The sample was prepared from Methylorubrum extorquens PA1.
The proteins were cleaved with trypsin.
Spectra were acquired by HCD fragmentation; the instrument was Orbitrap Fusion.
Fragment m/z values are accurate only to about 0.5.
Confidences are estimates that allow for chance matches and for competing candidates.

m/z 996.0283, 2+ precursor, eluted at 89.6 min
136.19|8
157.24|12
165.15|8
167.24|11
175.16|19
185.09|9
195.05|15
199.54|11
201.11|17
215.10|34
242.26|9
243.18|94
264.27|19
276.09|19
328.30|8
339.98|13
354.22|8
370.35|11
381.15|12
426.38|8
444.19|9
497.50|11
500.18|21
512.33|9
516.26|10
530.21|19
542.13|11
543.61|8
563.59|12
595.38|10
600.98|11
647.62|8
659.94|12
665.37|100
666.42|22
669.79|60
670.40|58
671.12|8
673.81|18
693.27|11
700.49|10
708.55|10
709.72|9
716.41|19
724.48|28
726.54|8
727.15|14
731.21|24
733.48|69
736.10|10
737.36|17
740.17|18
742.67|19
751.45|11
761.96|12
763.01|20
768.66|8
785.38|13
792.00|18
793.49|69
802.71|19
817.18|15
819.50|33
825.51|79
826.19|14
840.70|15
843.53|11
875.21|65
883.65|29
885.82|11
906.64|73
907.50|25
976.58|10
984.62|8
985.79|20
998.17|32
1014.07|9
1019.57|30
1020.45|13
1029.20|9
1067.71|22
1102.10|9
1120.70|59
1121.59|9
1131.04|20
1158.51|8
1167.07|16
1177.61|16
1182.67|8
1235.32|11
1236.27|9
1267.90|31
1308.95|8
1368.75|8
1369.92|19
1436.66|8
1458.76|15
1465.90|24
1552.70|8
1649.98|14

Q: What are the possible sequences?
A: LEVPSPTFTLIQPYETR (0.99)

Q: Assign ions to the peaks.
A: 136.19 [immonium Y]; 157.24 [y(1)-H2O]; 175.16 [y(1)]; 215.10 [a(2)]; 243.18 [b(2)]; 595.38 [a(6)]; 665.37 [y(5)]; 666.42 [y(5)+i]; 724.48 [b(7)]; 733.48 [y(12)^2]; 793.49 [y(6)]; 825.51 [y(14)^2]; 843.53 [a(8)]; 875.21 [y(15)^2]; 906.64 [y(7)]; 907.50 [y(7)+i]; 1019.57 [y(8)]; 1020.45 [y(8)+i]; 1067.71 [b(10)-H2O]; 1120.70 [y(9)]; 1121.59 [y(9)+i]; 1267.90 [y(10)]; 1308.95 [b(12)-H2O]; 1368.75 [y(11)]; 1465.90 [y(12)]; 1552.70 [y(13)]; 1649.98 [y(14)]

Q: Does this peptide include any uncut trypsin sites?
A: Missed sites: 0.

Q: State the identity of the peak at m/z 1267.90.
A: m/z 1267.90 is due to y(10), that is, the last 10 residues (FTLIQPYETR), charge 1+.

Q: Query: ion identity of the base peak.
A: m/z 665.37 corresponds to y(5), i.e. the last 5 residues (PYETR), charge 1+.

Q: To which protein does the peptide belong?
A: tRNA threonylcarbamoyladenosine biosynthesis protein TsaE (tsaE, A0AAX3WDT5), residues 86 to 102; number of other genes with the same peptide: 1.